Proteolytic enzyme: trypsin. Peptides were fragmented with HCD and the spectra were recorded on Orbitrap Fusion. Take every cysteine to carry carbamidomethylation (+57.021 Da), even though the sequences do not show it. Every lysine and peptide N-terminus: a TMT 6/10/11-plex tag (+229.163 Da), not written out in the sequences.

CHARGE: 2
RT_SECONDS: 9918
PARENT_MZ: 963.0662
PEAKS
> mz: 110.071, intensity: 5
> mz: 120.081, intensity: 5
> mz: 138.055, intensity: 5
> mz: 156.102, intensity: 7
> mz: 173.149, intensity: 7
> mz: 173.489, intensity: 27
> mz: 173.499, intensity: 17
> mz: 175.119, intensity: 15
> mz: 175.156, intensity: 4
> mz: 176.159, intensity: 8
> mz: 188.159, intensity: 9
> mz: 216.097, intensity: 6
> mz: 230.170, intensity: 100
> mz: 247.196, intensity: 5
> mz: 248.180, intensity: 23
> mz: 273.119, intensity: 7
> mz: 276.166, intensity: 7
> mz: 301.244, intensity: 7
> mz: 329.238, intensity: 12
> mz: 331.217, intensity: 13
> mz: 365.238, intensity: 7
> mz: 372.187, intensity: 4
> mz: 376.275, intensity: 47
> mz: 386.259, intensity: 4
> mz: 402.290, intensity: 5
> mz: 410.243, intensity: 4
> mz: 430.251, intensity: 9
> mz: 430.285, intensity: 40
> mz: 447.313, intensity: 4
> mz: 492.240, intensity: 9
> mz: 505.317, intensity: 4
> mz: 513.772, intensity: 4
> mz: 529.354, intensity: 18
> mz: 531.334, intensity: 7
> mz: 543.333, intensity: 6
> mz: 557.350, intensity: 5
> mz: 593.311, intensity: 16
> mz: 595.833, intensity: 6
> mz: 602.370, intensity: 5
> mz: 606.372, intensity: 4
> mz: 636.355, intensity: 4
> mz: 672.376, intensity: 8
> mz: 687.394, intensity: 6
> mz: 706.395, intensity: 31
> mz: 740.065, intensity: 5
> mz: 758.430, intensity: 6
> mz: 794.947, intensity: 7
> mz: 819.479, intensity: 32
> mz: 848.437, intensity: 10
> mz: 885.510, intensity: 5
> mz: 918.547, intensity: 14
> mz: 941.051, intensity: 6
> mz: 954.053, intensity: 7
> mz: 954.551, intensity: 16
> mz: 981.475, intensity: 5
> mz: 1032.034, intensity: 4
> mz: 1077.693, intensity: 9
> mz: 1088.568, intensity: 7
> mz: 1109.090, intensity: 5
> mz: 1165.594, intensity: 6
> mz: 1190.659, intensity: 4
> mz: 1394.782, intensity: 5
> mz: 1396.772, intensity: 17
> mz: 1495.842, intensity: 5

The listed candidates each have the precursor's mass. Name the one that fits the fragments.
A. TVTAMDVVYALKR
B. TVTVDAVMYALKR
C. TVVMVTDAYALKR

A = TVTAMDVVYALKR. For the b and y ions, the match counts are 8 for A, 6 for B and 6 for C.

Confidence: 99%
Assignments: 175.119 [y1] | 230.170 [intact tag] | 331.217 [b1] | 402.290 [a2] | 430.285 [b2] | 531.334 [b3] | 602.370 [b4] | 848.437 [b6] | 954.053 [prec-H2O++] | 954.551 [prec-NH3++] | 1077.693 [y7] | 1495.842 [y11]